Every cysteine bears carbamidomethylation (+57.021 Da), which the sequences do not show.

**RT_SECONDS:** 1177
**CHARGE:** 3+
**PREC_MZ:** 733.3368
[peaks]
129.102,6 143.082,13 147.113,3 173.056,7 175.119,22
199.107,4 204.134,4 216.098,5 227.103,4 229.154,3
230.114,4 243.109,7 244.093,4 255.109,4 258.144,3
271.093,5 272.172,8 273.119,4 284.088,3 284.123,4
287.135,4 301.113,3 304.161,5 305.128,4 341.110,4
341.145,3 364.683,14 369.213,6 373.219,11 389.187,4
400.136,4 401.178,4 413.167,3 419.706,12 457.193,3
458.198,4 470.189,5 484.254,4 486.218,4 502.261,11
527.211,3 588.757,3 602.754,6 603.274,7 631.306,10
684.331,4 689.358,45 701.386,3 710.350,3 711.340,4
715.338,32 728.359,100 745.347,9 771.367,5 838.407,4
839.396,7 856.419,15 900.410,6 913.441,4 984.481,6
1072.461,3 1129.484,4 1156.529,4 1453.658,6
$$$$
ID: [+43.0058]-VSQGSKDPAEGDGAQPEETPR
Probability correct: 0.99
Runners-up: n/a
Calculated monoisotopic mass: 2196.9883 Da
Mass error: +0.1 ppm
Explained intensity: 62%
Cleavages seen: 13 of 20
Protein: Neutral alpha-glucosidase AB (GANAB, Q14697)
Protein's organism: Homo sapiens
Order not fixed by the main ion series: Q3-D7, P8-A9, G11-D12, G13-A14
Peak labels: 175.119 is y(1) +R, 272.172 is y(2) +P, 373.219 is y(3) +T, 502.261 is y(4) +E, 631.306 is y(5) +E, 728.359 is y(6) +P, 364.683 is y(6)(2+), 856.419 is y(7) +Q, 984.481 is y(9) +GA, 1156.529 is y(11) +GD, 1453.658 is y(14) +PAE, 143.082 is b(1) +[+43.0058]-V, 230.114 is b(2) +S, 745.347 is b(7), 913.441 is b(9) +PA, 484.254 is y(4)-H2O, 710.350 is y(6)-H2O, 838.407 is y(7)-H2O, 839.396 is y(7)-NH3, 419.706 is y(7)-H2O(2+), 341.145 is b(3)-NH3, 173.056 is int(GD), 199.107 is int(TP), 216.098 is int(SQ), 227.103 is int(PE), 244.093 is int(DGA), 255.109 is int(SQG-H2O), 273.119 is int(SQG), 284.123 is int(DPA), 301.113 is int(GDGA), 413.167 is int(DPAE), 457.193 is int(PEET), 470.189 is int(PAEGD), 527.211 is int(PAEGDG)

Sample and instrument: Taxonomy: Homo sapiens. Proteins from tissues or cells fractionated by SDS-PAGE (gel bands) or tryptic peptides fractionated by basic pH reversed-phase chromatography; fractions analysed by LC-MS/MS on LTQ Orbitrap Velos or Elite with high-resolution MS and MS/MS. The protease used was trypsin. Fragmentation used: HCD.